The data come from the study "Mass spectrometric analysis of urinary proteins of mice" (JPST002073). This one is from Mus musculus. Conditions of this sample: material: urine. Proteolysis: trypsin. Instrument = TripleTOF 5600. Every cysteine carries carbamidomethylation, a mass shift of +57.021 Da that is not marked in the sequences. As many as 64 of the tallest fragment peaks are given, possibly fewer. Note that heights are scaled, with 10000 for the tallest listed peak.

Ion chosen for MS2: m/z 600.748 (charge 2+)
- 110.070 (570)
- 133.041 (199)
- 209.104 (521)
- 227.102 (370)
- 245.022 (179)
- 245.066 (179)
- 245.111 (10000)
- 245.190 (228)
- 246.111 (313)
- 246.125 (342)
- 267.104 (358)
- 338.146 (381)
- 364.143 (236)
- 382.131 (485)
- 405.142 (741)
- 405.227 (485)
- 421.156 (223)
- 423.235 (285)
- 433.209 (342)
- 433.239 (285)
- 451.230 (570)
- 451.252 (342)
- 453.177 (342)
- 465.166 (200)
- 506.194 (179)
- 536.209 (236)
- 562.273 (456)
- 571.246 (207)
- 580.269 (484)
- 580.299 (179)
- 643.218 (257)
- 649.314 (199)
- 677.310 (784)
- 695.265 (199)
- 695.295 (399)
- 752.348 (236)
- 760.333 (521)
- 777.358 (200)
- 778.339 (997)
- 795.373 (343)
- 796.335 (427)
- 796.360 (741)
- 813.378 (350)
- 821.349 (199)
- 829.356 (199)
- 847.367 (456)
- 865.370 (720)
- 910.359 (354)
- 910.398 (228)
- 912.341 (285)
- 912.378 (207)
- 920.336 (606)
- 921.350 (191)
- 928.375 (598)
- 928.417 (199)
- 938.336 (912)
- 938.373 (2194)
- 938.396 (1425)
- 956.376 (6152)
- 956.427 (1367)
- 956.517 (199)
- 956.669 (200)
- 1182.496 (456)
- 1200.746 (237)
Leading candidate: ELAHEDTCPE (prob. 0.99)
PTMs: only the fixed ones; Formula: C48H73N13O21S; Share of listed intensity explained: 59%; Bonds covered: 5 of 9; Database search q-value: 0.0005; Measured neutral mass: 1199.481 Da; Residues the ladder does not order: E1-H4, P9-E10
Interpreted peaks: immonium H 110.070, immonium C(cam) 133.041, internal AH 209.104, y2-H2O 227.102, y2 245.111, internal AHE 338.146, internal HED 382.131, y3 405.142, a4 423.235, b4 451.230, y4 506.194, b5 580.269, b6 695.295, b7-H2O 778.339, b7 796.335, a8 928.375, b8-H2O 938.373, b8 956.376